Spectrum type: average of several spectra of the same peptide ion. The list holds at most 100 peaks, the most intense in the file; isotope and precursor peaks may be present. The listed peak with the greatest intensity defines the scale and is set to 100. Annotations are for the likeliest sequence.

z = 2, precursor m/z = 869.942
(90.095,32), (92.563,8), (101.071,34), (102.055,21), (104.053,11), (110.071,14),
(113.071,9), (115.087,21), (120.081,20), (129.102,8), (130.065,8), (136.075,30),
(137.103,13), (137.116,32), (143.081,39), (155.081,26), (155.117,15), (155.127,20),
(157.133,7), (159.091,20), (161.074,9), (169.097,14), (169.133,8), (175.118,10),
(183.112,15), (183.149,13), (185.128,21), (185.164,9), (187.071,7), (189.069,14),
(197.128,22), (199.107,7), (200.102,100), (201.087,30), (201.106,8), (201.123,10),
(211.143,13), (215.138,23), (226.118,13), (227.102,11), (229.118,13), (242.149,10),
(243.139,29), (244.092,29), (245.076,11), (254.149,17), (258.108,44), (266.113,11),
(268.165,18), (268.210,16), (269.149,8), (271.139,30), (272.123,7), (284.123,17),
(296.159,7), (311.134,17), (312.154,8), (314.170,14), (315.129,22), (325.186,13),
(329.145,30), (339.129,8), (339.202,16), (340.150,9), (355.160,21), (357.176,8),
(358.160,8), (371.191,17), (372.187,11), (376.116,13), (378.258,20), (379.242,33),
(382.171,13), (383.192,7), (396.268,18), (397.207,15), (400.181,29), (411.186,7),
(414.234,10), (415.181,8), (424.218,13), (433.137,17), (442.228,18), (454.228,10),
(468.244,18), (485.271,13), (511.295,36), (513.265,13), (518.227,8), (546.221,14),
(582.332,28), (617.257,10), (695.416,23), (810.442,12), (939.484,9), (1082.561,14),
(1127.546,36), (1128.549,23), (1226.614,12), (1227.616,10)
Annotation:
- y_1, 155.127
- y_2, 268.210
- y_3, 396.268
- y_4, 511.295
- y_5, 582.332
- y_6, 695.416
- y_7, 810.442
- y_8, 939.484
- y_10, 1127.546
- y_11, 1226.614
- b_2, 143.081
- b_3, 200.102
- b_4, 271.139
- b_5, 400.181
- b_6, 513.265
- y_1-H2O, 137.116
- y_3-H2O, 378.258
- y_3-NH3, 379.242
- b_5-H2O, 382.171
- a_2, 115.087
- a_5, 372.187
- a_6, 485.271
- int. GAE, 258.108
- int. AEL-H2O, 296.159
- int. AEL, 314.170
- int. ADQ, 315.129
- int. AGAE, 329.145
- int. EDL-H2O, 340.150
- int. DQI, 357.176
- int. EDL, 358.160
- int. GAEL, 371.191
- int. MED, 376.116
- int. DLAD, 415.181
- int. GMED, 433.137
- Q immonium, 101.071
- E immonium, 102.055
- M immonium, 104.053
- b_3 iso1, 201.106
- y_10 iso1, 1128.549
- y_11 iso1, 1227.616
Interpretation: AAGAELVGMEDLADQIK(+8) (99%)
Formula: C67[13C]6H123N17[15N]2O27S | Explained intensity: 50% | Source protein: Large ribosomal subunit protein uL1 (rplA, P0A7L0) | Protein's organism: Escherichia coli | Stretches of unproven order: G8-M9

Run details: This one is from Escherichia coli. Fragmented using HCD.